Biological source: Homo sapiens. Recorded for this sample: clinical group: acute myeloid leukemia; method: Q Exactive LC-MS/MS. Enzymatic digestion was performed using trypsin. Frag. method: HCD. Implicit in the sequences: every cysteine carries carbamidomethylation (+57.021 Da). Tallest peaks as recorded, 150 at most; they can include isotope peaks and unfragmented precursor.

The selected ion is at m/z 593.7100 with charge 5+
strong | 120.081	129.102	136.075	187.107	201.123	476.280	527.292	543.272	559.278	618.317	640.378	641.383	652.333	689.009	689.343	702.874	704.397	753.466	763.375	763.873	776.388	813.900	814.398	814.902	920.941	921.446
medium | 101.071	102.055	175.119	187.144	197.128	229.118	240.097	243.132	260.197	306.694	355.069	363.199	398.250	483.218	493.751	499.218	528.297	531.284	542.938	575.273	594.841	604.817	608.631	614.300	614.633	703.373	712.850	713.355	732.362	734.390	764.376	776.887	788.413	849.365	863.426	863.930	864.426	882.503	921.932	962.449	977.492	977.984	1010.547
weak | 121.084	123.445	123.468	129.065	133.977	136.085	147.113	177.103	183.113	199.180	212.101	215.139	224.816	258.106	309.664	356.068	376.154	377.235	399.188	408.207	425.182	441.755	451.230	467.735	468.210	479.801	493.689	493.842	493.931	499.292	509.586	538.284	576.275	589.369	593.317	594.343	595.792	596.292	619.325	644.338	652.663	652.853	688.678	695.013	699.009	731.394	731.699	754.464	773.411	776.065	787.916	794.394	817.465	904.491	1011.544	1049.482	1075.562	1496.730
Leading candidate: RIQEIIEQLDVTTSEYEKEKLNER picked at isotope +1 - probable, 85%
Theoretical neutral mass: 2962.5247 Da; Bond coverage: 15 of 23; Protein match: 60 kDa heat shock protein, mitochondrial (HSPD1, P10809); Position in protein: 370-393; Organism: Homo sapiens; Precursor neutral mass: 2963.514 Da (M+1 peak)
Fragment ions: 175.119 (y1) | 531.284 (y4) | 788.413 (y6) | 604.817 (y9²⁺) | 712.850 (y11²⁺) | 763.375 (y12²⁺) | 813.900 (y13²⁺) | 542.938 (y13³⁺) | 863.426 (y14²⁺) | 920.941 (y15²⁺) | 614.300 (y15³⁺) | 977.492 (y16²⁺) | 398.250 (b3) | 527.292 (b4) | 640.378 (b5) | 753.466 (b6) | 377.235 (b6²⁺) | 882.503 (b7) | 441.755 (b7²⁺) | 1010.547 (b8) | 101.071 (immonium Q) | 102.055 (immonium E) | 136.075 (immonium Y) | 528.297 (b4 13C) | 543.272 (y13³⁺ 13C) | 614.633 (y15³⁺ 13C) | 641.383 (b5 13C) | 713.355 (y11²⁺ 13C) | 754.464 (b6 13C) | 763.873 (y12²⁺ 13C) | 764.376 (y12²⁺ 13C2) | 814.398 (y13²⁺ 13C) | 814.902 (y13²⁺ 13C2) | 863.930 (y14²⁺ 13C) | 864.426 (y14²⁺ 13C2) | 921.446 (y15²⁺ 13C) | 1011.544 (b8 13C)